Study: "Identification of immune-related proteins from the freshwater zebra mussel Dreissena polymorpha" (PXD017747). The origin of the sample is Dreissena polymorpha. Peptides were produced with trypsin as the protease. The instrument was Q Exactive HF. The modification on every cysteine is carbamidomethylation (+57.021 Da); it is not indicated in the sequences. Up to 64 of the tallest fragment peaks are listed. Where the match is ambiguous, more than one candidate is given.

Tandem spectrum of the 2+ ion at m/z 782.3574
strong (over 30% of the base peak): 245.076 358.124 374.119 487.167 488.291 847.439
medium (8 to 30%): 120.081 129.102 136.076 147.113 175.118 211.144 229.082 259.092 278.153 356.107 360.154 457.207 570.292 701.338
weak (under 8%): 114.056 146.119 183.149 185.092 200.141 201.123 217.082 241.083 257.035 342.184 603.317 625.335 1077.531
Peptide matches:
1. (ac)-ADEEMVPFDPLMK | secure
Mass error: +0.4 ppm; Intensity explained: 89%; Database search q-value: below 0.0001; Order taken from the database: M5-V6, P7-F8, P10-L11
Ion assignments: 114.056: b1 | 120.081: immonium F | 129.102: y1-H2O | 147.113: y1 | 183.149: int PL-CO | 211.144: int PL | 217.082: int DE-CO | 229.082: b2 | 241.083: int EE-H2O | 245.076: int DE | 259.092: int EE | 278.153: y2 | 342.184: int PLM | 356.107: int DEE-H2O | 358.124: b3 | 360.154: int PFD | 374.119: int DEE | 457.207: int PFDP | 487.167: b4 | 488.291: y4 | 570.292: int PFDPL | 603.317: y5 | 847.439: y7